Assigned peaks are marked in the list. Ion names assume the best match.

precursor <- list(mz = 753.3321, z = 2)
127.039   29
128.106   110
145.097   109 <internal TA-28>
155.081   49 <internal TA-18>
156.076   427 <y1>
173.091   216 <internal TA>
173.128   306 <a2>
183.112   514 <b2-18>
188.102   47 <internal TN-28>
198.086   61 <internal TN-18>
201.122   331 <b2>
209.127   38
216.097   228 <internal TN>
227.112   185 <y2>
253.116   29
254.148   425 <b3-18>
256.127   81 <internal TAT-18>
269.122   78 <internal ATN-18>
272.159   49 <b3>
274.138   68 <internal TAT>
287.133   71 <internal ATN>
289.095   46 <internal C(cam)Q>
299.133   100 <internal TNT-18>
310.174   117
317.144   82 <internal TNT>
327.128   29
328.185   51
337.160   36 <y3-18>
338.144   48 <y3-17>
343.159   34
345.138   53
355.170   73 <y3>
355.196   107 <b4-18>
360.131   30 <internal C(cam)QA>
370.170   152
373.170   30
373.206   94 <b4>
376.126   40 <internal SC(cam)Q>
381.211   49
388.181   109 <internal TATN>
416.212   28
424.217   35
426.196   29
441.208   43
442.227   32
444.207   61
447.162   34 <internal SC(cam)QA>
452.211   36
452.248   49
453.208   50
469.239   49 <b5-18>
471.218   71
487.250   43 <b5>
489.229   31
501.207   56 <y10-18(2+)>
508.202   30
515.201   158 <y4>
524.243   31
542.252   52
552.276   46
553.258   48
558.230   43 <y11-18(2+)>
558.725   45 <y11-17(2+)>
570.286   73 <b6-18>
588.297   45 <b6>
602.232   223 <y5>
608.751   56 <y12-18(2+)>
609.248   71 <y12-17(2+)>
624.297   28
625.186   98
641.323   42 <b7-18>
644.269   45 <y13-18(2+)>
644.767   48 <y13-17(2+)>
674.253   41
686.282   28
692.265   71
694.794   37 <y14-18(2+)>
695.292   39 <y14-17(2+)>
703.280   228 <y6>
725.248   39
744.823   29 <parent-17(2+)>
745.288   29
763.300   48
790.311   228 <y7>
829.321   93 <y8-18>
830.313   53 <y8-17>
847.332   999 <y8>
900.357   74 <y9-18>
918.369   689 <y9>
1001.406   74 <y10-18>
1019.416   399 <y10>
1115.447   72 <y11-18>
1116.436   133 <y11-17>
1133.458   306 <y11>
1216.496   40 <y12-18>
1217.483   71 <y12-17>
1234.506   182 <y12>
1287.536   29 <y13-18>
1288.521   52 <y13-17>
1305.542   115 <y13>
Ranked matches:
  VTATNTAGSTSC(cam)QAH: very strong, 99%
Modified residues: carbamidomethylation on C12; Chemical formula: C58H96N20O25S; Calculated mass: 1504.6576 Da; Error: -5.3 ppm; Intensity explained: 83%; Bonds covered: 13 of 14; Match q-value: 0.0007; From protein: Titin (Ttn, A2ASS6); Protein positions: 33656-33670; Taxon: Mus musculus; Order not shown by the fragments: V1-T2

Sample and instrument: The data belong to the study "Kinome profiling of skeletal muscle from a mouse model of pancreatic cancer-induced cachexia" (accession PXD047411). Sampled organism(s): Mus musculus. Experimental condition: strain: C57BL/6J; material: quadriceps muscle; extract: multiplexed kinase inhibitor bead enrichment. Cleavage enzyme: trypsin. Recorded with HCD fragmentation (instrument: Q Exactive HF).